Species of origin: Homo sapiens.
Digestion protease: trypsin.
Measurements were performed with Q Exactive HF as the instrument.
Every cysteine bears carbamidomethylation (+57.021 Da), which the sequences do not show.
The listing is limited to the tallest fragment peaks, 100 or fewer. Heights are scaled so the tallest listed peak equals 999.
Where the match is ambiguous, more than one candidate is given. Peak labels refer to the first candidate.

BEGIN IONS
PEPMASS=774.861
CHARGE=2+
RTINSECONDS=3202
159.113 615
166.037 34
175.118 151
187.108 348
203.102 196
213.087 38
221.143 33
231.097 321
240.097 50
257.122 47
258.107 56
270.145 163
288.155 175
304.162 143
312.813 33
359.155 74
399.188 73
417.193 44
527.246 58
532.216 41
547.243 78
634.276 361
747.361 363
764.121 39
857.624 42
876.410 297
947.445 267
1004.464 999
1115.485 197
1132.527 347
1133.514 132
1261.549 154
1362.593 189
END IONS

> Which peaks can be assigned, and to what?
1004.464 (y9); 159.113 (a2); 747.361 (y6); 634.276 (y5); 187.108 (b2); 1132.527 (y10); 231.097 (int. TE); 876.410 (y7); 947.445 (y8); 1115.485 (y10-NH3); 203.102 (int. TE-CO); 1362.593 (y12); 288.155 (b3); 270.145 (b3-H2O); 1261.549 (y11); 175.118 (y1); 304.162 (y2); 547.243 (y4); 359.155 (int. TEQ); 399.188 (b4-H2O); 527.246 (b5-H2O); 258.107 (int. EQ); 240.097 (int. EQ-H2O); 257.122 (int. QGA); 417.193 (b4); 213.087 (int. TE-H2O)

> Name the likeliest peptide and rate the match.
SVTEQGAELSNEER [0.99]

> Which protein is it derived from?
14-3-3 protein zeta/delta (YWHAZ, P63104), residues 28 to 41.

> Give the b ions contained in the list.
b2, b3 and b4.